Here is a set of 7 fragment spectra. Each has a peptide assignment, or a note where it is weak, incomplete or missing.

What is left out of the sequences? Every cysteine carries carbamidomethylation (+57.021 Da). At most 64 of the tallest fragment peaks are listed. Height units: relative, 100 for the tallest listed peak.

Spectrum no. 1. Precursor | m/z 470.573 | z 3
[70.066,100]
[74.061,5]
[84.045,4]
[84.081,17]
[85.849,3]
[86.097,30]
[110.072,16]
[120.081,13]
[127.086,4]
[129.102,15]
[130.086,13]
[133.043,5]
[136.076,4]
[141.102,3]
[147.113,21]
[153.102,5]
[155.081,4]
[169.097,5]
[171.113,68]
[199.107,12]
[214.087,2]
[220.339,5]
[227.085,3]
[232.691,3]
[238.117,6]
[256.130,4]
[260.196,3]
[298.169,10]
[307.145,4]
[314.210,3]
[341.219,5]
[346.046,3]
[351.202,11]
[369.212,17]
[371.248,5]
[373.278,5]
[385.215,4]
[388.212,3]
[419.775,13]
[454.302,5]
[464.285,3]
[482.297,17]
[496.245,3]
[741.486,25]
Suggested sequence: no confident match

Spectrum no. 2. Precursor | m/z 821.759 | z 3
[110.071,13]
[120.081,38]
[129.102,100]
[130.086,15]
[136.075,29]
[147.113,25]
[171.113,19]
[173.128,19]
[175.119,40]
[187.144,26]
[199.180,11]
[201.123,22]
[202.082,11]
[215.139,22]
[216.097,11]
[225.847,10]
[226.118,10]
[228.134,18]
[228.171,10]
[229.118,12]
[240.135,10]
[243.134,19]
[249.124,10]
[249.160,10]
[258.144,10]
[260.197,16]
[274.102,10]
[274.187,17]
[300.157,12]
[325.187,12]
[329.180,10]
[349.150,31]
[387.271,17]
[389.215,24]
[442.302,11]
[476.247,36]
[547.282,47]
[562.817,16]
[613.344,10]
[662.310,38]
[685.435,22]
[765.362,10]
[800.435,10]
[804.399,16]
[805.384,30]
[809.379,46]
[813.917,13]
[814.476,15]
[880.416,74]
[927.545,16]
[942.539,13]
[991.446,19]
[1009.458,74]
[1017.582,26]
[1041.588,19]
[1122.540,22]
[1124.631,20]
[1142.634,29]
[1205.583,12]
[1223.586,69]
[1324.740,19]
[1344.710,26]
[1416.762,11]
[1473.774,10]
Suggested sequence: none found

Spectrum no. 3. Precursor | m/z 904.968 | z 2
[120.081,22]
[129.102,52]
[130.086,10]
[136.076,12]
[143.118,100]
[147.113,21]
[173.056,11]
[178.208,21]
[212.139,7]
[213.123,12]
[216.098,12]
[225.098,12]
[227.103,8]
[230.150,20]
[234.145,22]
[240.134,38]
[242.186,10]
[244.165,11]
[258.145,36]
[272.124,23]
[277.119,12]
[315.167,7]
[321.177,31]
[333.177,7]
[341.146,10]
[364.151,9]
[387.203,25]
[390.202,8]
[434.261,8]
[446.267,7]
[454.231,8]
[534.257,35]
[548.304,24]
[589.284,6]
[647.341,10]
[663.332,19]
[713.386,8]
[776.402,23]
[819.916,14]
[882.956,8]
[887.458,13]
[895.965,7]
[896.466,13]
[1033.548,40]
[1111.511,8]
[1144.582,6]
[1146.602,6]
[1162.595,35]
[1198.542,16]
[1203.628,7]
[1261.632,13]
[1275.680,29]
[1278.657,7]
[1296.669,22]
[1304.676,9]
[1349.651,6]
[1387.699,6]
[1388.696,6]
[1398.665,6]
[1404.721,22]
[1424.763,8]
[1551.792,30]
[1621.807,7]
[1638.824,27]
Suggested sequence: no reliable match

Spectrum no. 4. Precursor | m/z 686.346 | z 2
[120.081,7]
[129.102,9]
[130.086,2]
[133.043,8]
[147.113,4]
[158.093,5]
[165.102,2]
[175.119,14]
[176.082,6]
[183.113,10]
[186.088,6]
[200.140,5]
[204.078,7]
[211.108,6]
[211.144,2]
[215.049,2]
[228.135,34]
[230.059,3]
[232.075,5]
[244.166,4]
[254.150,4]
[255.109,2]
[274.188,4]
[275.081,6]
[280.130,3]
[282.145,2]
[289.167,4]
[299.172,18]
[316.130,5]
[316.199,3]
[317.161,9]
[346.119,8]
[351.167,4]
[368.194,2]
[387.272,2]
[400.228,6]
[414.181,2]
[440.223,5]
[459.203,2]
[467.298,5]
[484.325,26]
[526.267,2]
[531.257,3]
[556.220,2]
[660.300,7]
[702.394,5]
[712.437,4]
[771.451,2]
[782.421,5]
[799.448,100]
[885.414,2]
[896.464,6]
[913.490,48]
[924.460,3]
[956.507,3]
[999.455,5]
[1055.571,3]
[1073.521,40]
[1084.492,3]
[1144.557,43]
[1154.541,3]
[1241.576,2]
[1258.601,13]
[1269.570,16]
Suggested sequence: no peptide assigned

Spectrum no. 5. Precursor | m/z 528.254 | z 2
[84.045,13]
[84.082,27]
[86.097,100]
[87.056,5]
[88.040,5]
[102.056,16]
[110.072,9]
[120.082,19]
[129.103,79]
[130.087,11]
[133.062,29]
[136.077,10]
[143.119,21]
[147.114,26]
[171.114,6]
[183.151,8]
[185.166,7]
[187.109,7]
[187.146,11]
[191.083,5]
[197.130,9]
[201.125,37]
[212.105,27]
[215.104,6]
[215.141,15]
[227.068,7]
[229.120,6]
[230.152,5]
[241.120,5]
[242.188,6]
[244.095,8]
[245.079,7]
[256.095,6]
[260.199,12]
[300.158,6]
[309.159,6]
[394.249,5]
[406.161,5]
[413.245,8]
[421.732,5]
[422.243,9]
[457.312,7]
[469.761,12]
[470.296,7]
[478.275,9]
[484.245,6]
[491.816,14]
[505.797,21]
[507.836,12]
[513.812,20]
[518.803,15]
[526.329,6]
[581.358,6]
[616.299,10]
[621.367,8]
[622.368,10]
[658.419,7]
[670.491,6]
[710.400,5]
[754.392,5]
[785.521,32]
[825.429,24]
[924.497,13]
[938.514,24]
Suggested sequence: unassigned

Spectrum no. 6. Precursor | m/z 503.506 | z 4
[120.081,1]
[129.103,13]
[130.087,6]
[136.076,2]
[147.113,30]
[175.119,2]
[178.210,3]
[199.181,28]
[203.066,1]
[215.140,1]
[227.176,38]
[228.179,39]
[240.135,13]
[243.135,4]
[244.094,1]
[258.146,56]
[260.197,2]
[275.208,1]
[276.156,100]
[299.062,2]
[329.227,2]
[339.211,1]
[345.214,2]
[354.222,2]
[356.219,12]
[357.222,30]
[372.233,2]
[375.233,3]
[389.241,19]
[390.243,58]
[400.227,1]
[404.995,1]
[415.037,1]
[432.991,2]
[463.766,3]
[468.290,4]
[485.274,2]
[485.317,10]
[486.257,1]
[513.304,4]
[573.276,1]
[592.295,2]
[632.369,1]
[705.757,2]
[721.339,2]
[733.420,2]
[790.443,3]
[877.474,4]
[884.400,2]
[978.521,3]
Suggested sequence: not identified

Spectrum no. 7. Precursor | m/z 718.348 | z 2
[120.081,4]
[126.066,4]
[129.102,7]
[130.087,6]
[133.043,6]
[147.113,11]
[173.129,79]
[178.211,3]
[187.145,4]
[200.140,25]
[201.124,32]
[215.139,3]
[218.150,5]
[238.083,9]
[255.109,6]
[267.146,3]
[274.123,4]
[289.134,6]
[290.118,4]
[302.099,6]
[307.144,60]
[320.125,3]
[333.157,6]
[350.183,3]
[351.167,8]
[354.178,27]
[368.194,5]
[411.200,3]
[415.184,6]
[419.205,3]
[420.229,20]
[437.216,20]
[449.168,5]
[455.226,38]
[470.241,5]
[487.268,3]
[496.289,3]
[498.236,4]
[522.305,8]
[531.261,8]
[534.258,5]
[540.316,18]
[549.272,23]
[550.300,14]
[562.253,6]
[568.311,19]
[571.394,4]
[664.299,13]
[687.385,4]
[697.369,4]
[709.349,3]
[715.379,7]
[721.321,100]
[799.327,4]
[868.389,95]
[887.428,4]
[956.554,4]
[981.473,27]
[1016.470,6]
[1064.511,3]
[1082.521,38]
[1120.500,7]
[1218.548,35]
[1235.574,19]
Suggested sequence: none found

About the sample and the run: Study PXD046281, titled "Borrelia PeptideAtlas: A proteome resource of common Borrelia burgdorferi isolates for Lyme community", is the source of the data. organism=Borreliella burgdorferi.